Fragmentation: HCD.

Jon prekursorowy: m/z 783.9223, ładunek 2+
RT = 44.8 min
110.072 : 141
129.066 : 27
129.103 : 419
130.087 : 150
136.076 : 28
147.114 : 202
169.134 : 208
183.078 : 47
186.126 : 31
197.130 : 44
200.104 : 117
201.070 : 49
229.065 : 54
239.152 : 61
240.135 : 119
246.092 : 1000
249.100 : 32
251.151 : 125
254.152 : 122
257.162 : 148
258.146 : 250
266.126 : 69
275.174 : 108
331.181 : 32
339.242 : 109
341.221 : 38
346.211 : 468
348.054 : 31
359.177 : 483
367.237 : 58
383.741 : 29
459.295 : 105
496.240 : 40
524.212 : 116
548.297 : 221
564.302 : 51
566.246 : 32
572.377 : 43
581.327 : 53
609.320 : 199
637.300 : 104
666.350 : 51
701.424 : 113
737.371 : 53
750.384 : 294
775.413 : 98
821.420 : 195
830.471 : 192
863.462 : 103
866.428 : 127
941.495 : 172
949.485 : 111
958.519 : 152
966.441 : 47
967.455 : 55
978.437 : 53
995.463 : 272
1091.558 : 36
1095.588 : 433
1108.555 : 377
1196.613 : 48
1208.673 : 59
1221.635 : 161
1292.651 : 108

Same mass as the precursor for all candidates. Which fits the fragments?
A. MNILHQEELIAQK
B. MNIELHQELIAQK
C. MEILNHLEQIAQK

Result: A, MNILHQEELIAQK. Totals of matched b and y ions: 18 for A, 14 for B and 7 for C.

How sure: 0.99
Annotation:
* 246.092 = b2+
* 359.177 = b3+
* 346.211 = y3+
* 1095.588 = y9+
* 129.103 = y1-H2O+
* 1108.555 = b9+
* 995.463 = b8+
* 258.146 = y2-NH3+
* 548.297 = y9++
* 147.114 = y1+
* 609.320 = b5+
* 830.471 = y7+
* 941.495 = y8-NH3+
* 1221.635 = b10+
* 958.519 = y8+
* 130.087 = y1-NH3+
* 257.162 = y2-H2O+
* 110.072 = immonium H
* 866.428 = b7+
* 251.151 = LH internal
* 200.104 = AQ internal
* 524.212 = HQEE internal
* 701.424 = y6+
* 275.174 = y2+
* 459.295 = y4+
* 775.413 = precursor-NH3++
* 266.126 = HQ internal
* 1208.673 = y10+
* 229.065 = b2-NH3+
* 581.327 = a5+
* 978.437 = b8-NH3+
* 572.377 = y5+
* 341.221 = NIL internal
* 331.181 = a3+